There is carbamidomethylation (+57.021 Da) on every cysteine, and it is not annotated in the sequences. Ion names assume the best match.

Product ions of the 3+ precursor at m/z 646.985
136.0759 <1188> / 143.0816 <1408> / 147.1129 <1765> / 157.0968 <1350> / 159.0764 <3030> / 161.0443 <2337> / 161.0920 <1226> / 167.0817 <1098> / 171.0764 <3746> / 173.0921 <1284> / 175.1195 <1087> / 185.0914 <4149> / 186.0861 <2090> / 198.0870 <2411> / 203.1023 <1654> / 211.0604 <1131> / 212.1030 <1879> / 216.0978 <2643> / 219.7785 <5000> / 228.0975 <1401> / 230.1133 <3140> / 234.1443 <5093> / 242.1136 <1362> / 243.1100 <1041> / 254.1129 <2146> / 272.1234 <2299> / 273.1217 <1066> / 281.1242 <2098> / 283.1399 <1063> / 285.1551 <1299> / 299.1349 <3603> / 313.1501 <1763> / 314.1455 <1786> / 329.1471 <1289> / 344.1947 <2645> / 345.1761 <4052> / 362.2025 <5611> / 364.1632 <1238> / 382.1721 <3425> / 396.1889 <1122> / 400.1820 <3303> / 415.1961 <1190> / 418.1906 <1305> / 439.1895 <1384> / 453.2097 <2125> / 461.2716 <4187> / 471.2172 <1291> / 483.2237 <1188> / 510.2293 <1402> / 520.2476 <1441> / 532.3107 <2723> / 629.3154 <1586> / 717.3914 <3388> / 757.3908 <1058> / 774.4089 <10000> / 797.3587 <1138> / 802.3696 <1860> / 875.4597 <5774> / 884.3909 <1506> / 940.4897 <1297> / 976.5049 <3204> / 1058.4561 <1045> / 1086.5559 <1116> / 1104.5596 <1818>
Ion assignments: 147.1129 is y1, 234.1443 is y2, 362.2025 is y3, 461.2716 is y4, 532.3107 is y5, 717.3914 is y7, 774.4089 is y8, 875.4597 is y9, 976.5049 is y10, 1104.5596 is y12, 216.0978 is b3, 418.1906 is b5, 344.1947 is y3-H2O, 345.1761 is y3-NH3, 173.0921 is y3-NH3++, 757.3908 is y8-NH3, 1086.5559 is y12-H2O, 198.0870 is b3-H2O, 299.1349 is b4-H2O, 400.1820 is b5-H2O, 471.2172 is b6-H2O, 159.0764 is AS internal, 185.0914 is TT-H2O internal, 186.0861 is AN internal, 203.1023 is TT internal, 212.1030 is TAG-H2O internal, 230.1133 is TAG internal, 243.1100 is GAN internal, 285.1551 is NAV internal, 314.1455 is GANA internal
Interpretation: GASTTAGSTTGATTGANAVQSK
ID confidence: 99%
Mods: none
Formula: C76H131N25O34
Theoretical neutral mass: 1937.9290 Da
Intensity explained: 61%
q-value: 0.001
Species: Plasmodium falciparum
Residues the ladder does not order: G1-S3, A6-T10, G11-A12, A16-N17

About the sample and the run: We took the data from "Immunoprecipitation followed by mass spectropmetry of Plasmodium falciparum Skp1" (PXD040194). Sample organism: Plasmodium falciparum 3D7. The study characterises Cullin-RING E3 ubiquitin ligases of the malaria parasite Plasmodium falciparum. Digestion of the proteins employed trypsin. Instrument = Q Exactive HF; fragmentation = HCD.